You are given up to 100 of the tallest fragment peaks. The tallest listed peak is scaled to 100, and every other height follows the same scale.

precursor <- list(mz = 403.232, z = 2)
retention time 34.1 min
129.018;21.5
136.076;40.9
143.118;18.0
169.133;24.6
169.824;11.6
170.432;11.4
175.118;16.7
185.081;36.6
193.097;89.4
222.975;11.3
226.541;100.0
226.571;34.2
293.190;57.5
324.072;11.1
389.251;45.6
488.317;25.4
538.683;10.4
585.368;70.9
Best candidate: GYPVTIR - 95%
PTMs: none | Theoretical neutral mass: 804.4494 Da | Matched intensity: 54% | Backbone bonds with an ion: 4 of 6 | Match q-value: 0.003 | Organism: Fervidobacterium gondwanense | Precursor neutral mass: 804.449 Da | Order not shown by the fragments: G1-Y2, T5-I6
Fragment assignments:
136.076,Imm-Y
175.118,y1
193.097,a2
293.190,y5++
389.251,y3
488.317,y4
585.368,y5

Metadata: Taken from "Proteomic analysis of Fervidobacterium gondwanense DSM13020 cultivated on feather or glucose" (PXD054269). Organism of origin: Fervidobacterium gondwanense DSM 13020. Sample details: strain: DSM 13020; genome: CP126501. Protein digestion was performed with trypsin. For these measurements the instrument was Orbitrap Exploris 480.